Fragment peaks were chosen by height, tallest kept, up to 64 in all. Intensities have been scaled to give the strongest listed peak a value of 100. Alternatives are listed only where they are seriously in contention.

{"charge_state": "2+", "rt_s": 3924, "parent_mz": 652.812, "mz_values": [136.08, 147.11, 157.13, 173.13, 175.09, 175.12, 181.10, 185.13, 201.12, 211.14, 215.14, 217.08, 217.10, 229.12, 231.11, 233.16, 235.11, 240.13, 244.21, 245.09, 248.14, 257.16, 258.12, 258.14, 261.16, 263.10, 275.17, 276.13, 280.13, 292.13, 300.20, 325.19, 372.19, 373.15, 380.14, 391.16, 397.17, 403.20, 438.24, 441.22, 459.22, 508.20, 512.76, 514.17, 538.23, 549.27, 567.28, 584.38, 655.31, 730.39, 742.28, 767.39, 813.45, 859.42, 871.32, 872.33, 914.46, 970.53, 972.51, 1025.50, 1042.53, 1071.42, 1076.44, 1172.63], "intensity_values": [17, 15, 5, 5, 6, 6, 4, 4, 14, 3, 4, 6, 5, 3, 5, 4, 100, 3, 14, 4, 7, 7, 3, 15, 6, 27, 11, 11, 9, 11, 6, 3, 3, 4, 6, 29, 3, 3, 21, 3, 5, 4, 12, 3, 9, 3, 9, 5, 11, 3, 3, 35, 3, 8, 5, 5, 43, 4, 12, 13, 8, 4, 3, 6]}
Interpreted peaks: 147.11 (y1), 275.17 (y2), 438.24 (y3), 567.28 (y4), 767.39 (y6), 914.46 (y7), 263.10 (b2), 391.16 (b3), 538.23 (b4), 257.16 (y2-H2O), 258.14 (y2-NH3), 549.27 (y4-H2O), 1025.50 (y8-NH3), 512.76 (y8-H2O 2+), 245.09 (b2-H2O), 373.15 (b3-H2O), 235.11 (a2), 173.13 (internal-IS-CO), 201.12 (internal-IS), 217.08 (internal-SE), 233.16 (internal-FI-CO), 248.14 (internal-FQ-CO), 261.16 (internal-FI), 276.13 (internal-FQ), 292.13 (internal-YQ), 380.14 (internal-SEY), 508.20 (internal-SEYQ), 136.08 (Imm-Y)
Top hit: DFQFISEYQK
Assignment confidence: 0.99
Elemental formula: C61H85N13O19
Explained intensity: 71%
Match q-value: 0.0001
From protein: UTP--glucose-1-phosphate uridylyltransferase (EHI_000440, C4LZ95)
Probably mixed in: TAHNC(cam)TEQEIAALSIIEESNPKR (4+), giving 175.12 (y1), 730.39 (y6), 859.42 (y7), 972.51 (y8), 1071.42 (b9), 1172.63 (y10)

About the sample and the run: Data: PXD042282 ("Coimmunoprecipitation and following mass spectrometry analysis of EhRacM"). Biological source: Entamoeba histolytica HM-1:IMSS. Peptides were produced with trypsin as the protease. Spectra from Orbitrap Fusion Lumos.